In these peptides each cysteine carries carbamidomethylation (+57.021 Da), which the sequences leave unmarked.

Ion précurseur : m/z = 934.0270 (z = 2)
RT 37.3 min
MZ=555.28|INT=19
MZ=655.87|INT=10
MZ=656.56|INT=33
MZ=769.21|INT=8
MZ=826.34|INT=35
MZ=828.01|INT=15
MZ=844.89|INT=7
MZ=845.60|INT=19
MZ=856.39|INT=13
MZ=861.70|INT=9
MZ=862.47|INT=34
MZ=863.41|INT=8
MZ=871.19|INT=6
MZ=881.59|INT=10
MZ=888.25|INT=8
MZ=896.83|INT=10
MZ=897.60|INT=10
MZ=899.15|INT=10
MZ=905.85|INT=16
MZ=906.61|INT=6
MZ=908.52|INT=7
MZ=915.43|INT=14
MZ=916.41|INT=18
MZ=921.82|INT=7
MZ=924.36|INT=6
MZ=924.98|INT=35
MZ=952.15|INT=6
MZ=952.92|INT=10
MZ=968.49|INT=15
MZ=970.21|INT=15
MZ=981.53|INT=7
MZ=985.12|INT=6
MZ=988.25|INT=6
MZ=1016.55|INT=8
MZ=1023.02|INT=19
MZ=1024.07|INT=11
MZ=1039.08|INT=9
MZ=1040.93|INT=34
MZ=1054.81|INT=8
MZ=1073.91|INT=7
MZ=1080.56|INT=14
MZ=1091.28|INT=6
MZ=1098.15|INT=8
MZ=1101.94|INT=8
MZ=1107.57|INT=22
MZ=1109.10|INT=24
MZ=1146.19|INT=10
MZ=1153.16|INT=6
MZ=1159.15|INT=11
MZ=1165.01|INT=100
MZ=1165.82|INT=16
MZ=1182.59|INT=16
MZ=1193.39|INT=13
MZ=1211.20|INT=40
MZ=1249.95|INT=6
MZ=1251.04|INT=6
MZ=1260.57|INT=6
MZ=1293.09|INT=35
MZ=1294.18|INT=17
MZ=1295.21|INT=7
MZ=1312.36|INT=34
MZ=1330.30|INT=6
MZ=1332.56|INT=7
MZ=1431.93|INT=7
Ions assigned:
555.28,y5
769.21,y7 +IT
826.34,y8 +G
897.60,y9 +A
968.49,y10 +A
828.01,b7
899.15,b8 +A
970.21,b9 +A
1098.15,b11 +AG
1211.20,b12 +I
1312.36,b13 +T
952.15,b9-H2O
1193.39,b12-H2O
871.19,a8
924.98,parent-H2O²⁺
Sequences that fit:
1) QLTDEQLAAAGITPGLIR (prob. 90%)
Calculated mass: 1866.0211 Da; Precursor error: +9.8 ppm; Bonds covered: 7 of 17; From protein: O-acetylhomoserine (Thiol)-lyase (C8U37_101176, A0A2T5IR78); Location: 382-399; Protein's organism: Trichococcus patagoniensis; Order not shown by the fragments: Q1-L7, P14-R18

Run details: Sample: Trichococcus patagoniensis. Conditions of this sample: strain: DSM 18806T; material: cells; treatment: growth at 0 °C; extract: French press lysate, in-gel tryptic digest; fraction: gel slice c. The peptides result from digestion with trypsin. Peptides were fragmented with CID and the spectra were recorded on LTQ Orbitrap. The fragment scans are low resolution (about ±0.5 m/z).